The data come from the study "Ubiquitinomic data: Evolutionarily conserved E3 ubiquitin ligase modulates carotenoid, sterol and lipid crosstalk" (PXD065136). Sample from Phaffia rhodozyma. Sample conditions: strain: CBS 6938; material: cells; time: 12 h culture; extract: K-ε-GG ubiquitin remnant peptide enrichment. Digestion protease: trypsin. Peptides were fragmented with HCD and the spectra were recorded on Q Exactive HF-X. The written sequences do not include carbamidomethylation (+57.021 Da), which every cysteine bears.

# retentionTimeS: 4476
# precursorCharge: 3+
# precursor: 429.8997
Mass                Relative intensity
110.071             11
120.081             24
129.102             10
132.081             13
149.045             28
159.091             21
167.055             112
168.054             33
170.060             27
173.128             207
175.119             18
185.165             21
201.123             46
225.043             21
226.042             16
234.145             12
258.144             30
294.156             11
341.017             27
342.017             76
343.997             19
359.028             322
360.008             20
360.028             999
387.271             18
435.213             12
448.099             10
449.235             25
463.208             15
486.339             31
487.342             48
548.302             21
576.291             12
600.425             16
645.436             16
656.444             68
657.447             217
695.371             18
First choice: WGVHLFVGGTSK - high, 90%
Mods: none
Mass error: +0.1 ppm
Explained intensity: 5%
From protein: ATP-dependent RNA helicase (A0A0F7SSI1)
Organism: Phaffia rhodozyma
Order not shown by the fragments: W1-L5, G8-T10, S11-K12
Assignments:
234.145 y2
449.235 y5
548.302 y6
695.371 y7
129.102 y1-H2O
110.071 Imm-H
120.081 Imm-F
159.091 Imm-W
Looks chimeric with: SLGLVVLR (2+), giving y1 175.119, b2 201.123, b3 258.144, y3 387.271, y4 486.339, y6 656.444